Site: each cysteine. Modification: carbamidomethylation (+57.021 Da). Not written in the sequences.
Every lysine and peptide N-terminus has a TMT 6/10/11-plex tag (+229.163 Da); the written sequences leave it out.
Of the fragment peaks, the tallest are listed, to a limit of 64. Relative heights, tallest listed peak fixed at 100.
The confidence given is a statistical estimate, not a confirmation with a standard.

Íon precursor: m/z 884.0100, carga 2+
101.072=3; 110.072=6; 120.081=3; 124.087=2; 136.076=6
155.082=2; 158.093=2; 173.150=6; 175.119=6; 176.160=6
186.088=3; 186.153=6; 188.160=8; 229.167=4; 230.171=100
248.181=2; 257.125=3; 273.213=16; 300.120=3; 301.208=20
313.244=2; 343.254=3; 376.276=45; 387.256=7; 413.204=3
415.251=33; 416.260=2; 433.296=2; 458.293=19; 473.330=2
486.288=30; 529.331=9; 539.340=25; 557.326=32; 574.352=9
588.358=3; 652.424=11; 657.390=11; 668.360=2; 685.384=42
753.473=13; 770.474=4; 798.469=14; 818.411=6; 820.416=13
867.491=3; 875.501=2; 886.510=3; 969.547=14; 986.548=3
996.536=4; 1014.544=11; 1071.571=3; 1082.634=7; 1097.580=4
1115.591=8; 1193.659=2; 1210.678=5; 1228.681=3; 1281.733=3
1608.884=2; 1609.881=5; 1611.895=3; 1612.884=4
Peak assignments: {"y1": 376.28, "y2": 539.34, "y3": 652.42, "y4": 753.47, "y6": 969.55, "y7": 1082.63, "y9": 1281.73, "b1": 301.21, "b2": 415.25, "b3": 486.29, "b4": 557.33, "b5": 685.38, "b6": 798.47, "b8": 1014.54, "b9": 1115.59, "b10": 1228.68, "y8-NH3": 1193.66, "b5-NH3": 668.36, "b7-H2O": 867.49, "b8-H2O": 996.54, "b9-H2O": 1097.58, "a1": 273.21, "a2": 387.26, "a3": 458.29, "a4": 529.33, "a5": 657.39, "a6": 770.47, "a8": 986.55, "parent-NH3^2+": 875.50, "int. NA-CO": 158.09, "int. NA": 186.09, "int. NAA": 257.13, "imm Q": 101.07, "imm Y": 136.08, "cleaved tag": 230.17}
Peptide: ANAAQLSETLYK, confident, 99%
Modifications: only the fixed ones
Chemical formula: C73[13C]8H133N17[15N]2O24
Calculated mass: 1765.9980 Da
Error: +4.2 ppm
Intensity explained: 80%
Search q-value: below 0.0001
Order taken from the database: S7-E8

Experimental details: Organism of origin: Mus musculus. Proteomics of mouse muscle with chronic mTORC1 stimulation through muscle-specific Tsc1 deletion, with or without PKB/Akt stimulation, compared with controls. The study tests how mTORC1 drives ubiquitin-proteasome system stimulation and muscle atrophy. Peptides were produced with trypsin as the protease. The experiment used Q Exactive HF as its mass spectrometer.